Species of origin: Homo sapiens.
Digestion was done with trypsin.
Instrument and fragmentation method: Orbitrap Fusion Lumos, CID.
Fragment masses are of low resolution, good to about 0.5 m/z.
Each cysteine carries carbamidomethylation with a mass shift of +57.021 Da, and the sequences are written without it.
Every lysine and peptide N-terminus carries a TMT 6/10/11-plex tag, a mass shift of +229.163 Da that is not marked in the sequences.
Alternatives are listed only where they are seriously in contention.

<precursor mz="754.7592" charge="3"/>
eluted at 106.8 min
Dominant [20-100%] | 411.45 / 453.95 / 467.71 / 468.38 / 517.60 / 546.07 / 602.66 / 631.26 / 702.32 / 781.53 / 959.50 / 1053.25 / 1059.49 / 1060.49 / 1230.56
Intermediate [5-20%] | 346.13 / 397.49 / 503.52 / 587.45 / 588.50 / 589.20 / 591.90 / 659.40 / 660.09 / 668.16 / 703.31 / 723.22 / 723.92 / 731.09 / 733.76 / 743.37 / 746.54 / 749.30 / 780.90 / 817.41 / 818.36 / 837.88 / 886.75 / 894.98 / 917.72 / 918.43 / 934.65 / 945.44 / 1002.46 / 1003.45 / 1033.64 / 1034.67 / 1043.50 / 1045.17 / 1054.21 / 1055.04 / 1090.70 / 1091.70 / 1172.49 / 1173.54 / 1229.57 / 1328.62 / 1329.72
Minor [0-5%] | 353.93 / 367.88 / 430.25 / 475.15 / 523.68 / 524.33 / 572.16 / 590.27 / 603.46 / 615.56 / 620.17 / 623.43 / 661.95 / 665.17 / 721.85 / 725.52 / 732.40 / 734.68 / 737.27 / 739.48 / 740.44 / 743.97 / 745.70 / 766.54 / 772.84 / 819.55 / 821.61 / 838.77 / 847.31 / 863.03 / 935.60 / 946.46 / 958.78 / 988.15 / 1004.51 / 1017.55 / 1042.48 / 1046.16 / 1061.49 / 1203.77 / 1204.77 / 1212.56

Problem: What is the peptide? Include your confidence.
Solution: KFSLVGIGGQDLNEGNR (0.99)

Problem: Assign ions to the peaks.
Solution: y3 346.13; b3²⁺ 411.45; b4²⁺ 467.71; y4 475.15; b5²⁺ 517.60; b6²⁺ 546.07; b1 587.45; y5 589.20; y5 M+1 590.27; b7²⁺ 602.66; b8²⁺ 631.26; b9²⁺ 659.40; y6 702.32; y6 M+1 703.31; b10²⁺ 723.92; b11²⁺ 780.90; y7 817.41; y7 M+1 818.36; b3 821.61; b13²⁺ 894.98; b4 934.65; y8 945.44; y8 M+1 946.46; b14²⁺ 959.50; y9 1002.46; y9 M+1 1003.45; b5 1033.64; y10 1059.49; b6 1090.70; y11 1172.49; b7 1203.77; y12 1229.57; y13 1328.62

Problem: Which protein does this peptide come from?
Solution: Plastin-2 (LCP1, P13796), residues 472 to 488.

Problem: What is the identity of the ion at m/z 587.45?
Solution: m/z 587.45 is due to b1, that is, the first residue (K), charge 1+.